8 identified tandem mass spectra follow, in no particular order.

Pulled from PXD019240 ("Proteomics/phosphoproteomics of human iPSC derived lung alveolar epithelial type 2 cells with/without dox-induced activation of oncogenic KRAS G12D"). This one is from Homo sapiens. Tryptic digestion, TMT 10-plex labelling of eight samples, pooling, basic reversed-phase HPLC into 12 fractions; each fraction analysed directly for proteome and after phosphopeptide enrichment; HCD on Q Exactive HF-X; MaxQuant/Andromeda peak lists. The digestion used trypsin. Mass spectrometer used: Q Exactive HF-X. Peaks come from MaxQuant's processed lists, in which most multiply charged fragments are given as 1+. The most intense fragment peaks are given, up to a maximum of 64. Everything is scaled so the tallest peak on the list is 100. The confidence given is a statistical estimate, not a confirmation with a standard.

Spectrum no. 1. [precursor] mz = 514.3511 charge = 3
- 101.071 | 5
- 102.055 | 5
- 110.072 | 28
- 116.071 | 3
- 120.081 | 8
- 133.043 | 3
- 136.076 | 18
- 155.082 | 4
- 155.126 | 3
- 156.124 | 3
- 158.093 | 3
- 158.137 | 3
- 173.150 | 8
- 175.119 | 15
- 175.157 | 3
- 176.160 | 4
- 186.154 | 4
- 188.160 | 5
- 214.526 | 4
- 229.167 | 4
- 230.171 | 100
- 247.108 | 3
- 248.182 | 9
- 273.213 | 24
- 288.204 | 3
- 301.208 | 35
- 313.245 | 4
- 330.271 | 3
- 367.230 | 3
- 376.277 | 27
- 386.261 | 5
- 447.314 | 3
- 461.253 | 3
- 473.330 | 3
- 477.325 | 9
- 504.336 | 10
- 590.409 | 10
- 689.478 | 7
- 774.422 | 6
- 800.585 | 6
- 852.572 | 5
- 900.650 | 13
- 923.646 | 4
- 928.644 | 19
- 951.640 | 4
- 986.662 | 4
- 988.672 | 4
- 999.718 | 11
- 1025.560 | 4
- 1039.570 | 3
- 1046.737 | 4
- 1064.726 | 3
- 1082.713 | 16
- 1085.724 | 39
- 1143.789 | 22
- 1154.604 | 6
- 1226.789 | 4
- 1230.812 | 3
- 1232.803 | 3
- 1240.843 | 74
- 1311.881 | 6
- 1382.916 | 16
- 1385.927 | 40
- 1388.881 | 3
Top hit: (tmt)-APPK(tmt)VLTK(tmt) 99%
Ions assigned: y1+ +K(tmt) = 376.277; y2+ +T = 477.325; y3+ +L = 590.409; y4+ +V = 689.478; y5+ +K(tmt) = 1046.737; y6+ +P = 1143.789; y7+ +P = 1240.843; b1+ +(tmt)-A = 301.208; b4+ +PPK(tmt) = 852.572; b5+ +V = 951.640; b6+ +L = 1064.726; a1+ = 273.213; a5+ = 923.646; intact tag = 230.171

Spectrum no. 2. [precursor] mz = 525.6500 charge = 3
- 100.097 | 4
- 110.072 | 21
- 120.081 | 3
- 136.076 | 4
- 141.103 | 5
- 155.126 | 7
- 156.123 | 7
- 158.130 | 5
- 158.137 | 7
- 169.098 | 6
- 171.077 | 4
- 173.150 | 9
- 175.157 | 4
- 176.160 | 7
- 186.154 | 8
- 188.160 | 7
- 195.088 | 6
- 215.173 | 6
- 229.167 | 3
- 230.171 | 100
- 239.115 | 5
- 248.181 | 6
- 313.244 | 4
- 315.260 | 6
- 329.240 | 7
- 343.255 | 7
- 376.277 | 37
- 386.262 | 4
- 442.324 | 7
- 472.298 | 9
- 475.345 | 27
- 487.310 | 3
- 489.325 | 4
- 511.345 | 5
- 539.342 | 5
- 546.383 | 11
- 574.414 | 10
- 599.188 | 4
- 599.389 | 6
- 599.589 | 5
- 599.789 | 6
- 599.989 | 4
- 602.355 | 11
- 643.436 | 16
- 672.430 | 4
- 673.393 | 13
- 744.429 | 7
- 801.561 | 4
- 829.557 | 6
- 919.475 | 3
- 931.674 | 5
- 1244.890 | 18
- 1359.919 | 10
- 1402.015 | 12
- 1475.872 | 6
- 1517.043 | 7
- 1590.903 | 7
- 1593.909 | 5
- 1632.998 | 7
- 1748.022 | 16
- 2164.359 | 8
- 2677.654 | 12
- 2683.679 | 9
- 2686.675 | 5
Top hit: (tmt)-VLC(cam)AATSPAVK(tmt) 99%
Ions assigned: y1+ +K(tmt) = 376.277; y2+ +V = 475.345; y3+ +A = 546.383; y4+ +P = 643.436; b1+ +(tmt)-V = 329.240; b2+ +L = 442.324; b3+ +C(cam) = 602.355; b4+ +A = 673.393; b5+ +A = 744.429; intact tag = 230.171

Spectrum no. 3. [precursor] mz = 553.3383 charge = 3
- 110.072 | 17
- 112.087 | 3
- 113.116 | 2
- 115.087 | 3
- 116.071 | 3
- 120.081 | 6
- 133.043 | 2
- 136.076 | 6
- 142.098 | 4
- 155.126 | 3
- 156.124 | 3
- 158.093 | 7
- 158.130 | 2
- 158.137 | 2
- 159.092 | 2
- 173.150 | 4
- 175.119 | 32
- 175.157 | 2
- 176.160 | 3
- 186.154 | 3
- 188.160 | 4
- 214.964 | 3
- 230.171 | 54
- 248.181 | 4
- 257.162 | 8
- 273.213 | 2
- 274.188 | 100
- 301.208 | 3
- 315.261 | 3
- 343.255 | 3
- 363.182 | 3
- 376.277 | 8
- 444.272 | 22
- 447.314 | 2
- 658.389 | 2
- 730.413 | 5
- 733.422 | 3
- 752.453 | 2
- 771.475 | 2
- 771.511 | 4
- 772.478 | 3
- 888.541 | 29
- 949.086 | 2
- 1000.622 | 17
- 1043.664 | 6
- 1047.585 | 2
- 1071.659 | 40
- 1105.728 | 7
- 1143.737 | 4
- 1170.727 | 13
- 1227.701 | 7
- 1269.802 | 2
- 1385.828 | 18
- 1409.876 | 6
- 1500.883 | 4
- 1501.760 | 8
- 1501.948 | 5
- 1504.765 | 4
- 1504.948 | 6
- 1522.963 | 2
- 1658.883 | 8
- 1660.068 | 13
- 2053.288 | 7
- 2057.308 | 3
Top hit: (tmt)-AK(tmt)NDLAVVDVR 99%
Ions assigned: y1+ +R = 175.119; y2+ +V = 274.188; y6+ = 658.389; y7+ +L = 771.475; b1+ +(tmt)-A = 301.208; b4++ +K(tmt)ND = 444.272; b5+ +L = 1000.622; b6+ +A = 1071.659; b7+ +V = 1170.727; b8+ +V = 1269.802; y1-NH3+ = 158.093; y2-NH3+ = 257.162; a1+ = 273.213; a6+ = 1043.664; R-NH3 immonium = 112.087; intact tag = 230.171

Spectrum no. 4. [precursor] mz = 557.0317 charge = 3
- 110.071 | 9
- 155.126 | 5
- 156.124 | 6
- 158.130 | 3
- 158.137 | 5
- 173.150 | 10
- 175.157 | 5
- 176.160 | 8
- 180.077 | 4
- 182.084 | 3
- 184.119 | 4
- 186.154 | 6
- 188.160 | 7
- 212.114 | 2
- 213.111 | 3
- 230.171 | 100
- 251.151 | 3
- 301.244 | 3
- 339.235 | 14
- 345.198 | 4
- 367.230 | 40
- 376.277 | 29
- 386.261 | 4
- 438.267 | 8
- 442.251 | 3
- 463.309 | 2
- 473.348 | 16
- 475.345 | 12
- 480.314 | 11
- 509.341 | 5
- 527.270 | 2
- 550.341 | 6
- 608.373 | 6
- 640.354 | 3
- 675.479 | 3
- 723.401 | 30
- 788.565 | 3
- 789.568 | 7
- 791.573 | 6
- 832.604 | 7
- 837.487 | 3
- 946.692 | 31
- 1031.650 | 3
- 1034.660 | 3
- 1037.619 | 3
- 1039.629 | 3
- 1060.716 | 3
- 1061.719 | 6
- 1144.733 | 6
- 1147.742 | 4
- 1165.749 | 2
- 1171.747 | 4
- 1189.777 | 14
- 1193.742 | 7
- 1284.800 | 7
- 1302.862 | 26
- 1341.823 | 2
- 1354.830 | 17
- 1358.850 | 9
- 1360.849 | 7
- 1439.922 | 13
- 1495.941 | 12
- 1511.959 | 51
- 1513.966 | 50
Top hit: (tmt)-HLQDIK(tmt)VK(tmt) selected as M+1 99%
Ions assigned: y1+ +K(tmt) = 376.277; y2+ +V = 475.345; y3+ +K(tmt) = 832.604; y4++ +I = 473.348; y5+ +D = 1060.716; b1+ +(tmt)-H = 367.230; b1++ = 184.119; b2+ +L = 480.314; b3+ +Q = 608.373; b4+ +D = 723.401; b6+ +IK(tmt) = 1193.742; y6-NH3+ = 1171.747; a1+ = 339.235; a6+ = 1165.749; H immonium = 110.071; intact tag = 230.171; y5+ isotope = 1061.719

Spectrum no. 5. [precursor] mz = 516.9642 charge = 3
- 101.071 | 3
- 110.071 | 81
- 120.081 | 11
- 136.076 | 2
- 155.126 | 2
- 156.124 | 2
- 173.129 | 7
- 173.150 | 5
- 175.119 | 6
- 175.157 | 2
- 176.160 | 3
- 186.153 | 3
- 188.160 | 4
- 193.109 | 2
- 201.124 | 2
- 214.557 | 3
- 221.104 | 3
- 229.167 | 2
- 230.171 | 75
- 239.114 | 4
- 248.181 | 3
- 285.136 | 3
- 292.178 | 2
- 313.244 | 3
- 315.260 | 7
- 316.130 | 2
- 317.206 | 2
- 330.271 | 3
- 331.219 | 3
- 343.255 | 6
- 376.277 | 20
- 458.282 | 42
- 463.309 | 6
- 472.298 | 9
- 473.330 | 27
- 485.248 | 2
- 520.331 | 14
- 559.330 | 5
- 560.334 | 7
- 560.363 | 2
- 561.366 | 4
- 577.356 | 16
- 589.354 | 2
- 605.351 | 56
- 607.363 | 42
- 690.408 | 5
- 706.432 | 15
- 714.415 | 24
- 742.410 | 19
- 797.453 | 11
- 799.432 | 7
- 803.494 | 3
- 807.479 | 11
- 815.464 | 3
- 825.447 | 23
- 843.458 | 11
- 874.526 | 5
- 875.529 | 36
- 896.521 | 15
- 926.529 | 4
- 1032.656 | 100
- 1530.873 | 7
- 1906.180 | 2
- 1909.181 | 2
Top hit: (tmt)-K(succ)FHTVSGSK(tmt) 90%
Ions assigned: y1+ +K(tmt) = 376.277; y2+ +S = 463.309; y3+ +G = 520.331; y4+ +S = 607.363; y5+ +V = 706.432; y6+ +T = 807.479; b1+ +(tmt)-K(succ) = 458.282; b2+ +F = 605.351; b3+ +H = 742.410; b4+ +T = 843.458; y4-H2O+ = 589.354; y7-H2O+ = 926.529; b4-H2O+ = 825.447; a2+ = 577.356; a3+ = 714.415; a4+ = 815.464; internal TV-CO = 173.129; internal TV = 201.124; internal HT-H2O = 221.104; internal HT = 239.114; internal FH = 285.136; internal FHTV = 485.248; H immonium = 110.071; F immonium = 120.081; intact tag = 230.171

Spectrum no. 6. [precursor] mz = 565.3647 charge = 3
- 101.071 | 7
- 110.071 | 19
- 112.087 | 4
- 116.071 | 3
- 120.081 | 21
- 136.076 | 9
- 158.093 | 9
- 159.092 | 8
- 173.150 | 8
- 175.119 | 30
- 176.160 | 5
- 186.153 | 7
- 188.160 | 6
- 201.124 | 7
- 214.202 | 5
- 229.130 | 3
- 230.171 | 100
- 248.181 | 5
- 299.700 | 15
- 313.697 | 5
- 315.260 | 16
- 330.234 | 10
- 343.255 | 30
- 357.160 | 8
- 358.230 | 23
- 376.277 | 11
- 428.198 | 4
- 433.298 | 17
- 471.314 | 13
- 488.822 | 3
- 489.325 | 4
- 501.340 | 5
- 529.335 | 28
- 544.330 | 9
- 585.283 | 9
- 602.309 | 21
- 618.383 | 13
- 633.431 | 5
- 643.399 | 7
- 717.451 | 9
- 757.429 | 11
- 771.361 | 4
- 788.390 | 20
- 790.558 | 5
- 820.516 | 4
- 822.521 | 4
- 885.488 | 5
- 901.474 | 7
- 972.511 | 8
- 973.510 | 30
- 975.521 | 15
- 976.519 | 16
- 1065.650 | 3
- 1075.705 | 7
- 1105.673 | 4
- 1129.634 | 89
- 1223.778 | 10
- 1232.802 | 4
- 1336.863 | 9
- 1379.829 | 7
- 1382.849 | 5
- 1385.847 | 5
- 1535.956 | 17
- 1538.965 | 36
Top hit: (tmt)-QIFVWK(tmt)GK(tmt) selected as M+1 98%
Ions assigned: y1+ +K(tmt) = 376.277; y2+ +G = 433.298; y3+ +K(tmt) = 790.558; y4++ +W = 488.822; y5+ +V = 1075.705; b1+ +(tmt)-Q = 358.230; b2+ +I = 471.314; b3+ +F = 618.383; b4+ +V = 717.451; a1+ = 330.234; Q immonium = 101.071; F immonium = 120.081; W immonium = 159.092; intact tag = 230.171; y4++ isotope = 489.325

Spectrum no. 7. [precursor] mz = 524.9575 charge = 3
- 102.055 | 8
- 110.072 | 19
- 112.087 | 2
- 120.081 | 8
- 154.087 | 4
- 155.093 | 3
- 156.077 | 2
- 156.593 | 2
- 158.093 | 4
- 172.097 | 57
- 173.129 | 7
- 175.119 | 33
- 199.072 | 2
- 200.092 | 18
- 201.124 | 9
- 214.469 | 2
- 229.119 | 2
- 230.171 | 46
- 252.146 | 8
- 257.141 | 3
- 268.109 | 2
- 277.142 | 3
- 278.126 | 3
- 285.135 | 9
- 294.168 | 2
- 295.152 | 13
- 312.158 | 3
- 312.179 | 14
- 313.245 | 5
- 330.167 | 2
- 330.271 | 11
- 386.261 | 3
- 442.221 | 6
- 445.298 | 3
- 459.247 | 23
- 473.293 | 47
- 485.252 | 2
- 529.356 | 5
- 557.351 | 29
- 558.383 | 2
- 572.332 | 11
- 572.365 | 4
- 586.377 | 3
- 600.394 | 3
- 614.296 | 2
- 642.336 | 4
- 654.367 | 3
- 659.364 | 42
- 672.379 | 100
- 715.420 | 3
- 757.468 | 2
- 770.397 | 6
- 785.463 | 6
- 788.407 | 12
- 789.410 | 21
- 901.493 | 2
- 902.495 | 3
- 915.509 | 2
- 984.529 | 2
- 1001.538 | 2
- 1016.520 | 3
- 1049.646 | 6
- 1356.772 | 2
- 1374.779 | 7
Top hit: (tmt)-VK(succ)DLESLFHR 90%
Ions assigned: y1+ +R = 175.119; y2+ +H = 312.179; y2++ = 156.593; y3+ +F = 459.247; y4+ +L = 572.332; y5+ +S = 659.364; y6+ +E = 788.407; y7+ +L = 901.493; y8+ +D = 1016.520; b2+ +(tmt)-VK(succ) = 557.351; b3+ +D = 672.379; b4+ +L = 785.463; b6+ +ES = 1001.538; y1-NH3+ = 158.093; y2-H2O+ = 294.168; y2-NH3+ = 295.152; y3-NH3+ = 442.221; y5-NH3+ = 642.336; y6-H2O+ = 770.397; b3-H2O+ = 654.367; a2+ = 529.356; a4+ = 757.468; internal SL-CO = 173.129; internal SL = 201.124; internal DL = 229.119; internal FH-CO = 257.141; internal FH = 285.135; internal LES-H2O = 312.158; internal LES = 330.167; internal SLFH = 485.252; E immonium = 102.055; H immonium = 110.072; R-NH3 immonium = 112.087; F immonium = 120.081; intact tag = 230.171

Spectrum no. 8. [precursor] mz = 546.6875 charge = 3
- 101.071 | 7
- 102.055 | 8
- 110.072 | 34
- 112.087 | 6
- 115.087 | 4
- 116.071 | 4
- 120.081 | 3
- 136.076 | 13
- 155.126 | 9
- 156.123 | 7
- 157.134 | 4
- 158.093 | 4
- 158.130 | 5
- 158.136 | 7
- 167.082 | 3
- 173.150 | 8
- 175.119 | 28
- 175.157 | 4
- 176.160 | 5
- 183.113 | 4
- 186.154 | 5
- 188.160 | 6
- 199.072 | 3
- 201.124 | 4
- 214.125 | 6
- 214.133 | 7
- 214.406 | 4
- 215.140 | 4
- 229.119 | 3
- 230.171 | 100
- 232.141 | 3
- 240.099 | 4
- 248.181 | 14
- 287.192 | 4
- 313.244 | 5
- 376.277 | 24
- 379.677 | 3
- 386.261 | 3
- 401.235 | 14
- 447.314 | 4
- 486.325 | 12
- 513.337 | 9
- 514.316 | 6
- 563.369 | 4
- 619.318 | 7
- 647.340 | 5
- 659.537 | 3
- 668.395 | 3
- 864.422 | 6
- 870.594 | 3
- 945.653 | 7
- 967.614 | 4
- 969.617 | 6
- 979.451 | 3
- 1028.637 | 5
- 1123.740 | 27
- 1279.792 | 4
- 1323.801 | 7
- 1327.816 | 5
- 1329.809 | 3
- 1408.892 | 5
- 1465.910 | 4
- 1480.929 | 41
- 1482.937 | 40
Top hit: (tmt)-GNLPGVK(tmt)HK(tmt) selected as M+1 99%
Ions assigned: y1+ +K(tmt) = 376.277; y2+ +H = 513.337; y3+ +K(tmt) = 870.594; y6+ +PGV = 1123.740; b1+ +(tmt)-G = 287.192; b2+ +N = 401.235; b3+ +L = 514.316; b5+ +PG = 668.395; a3+ = 486.325; H immonium = 110.072; intact tag = 230.171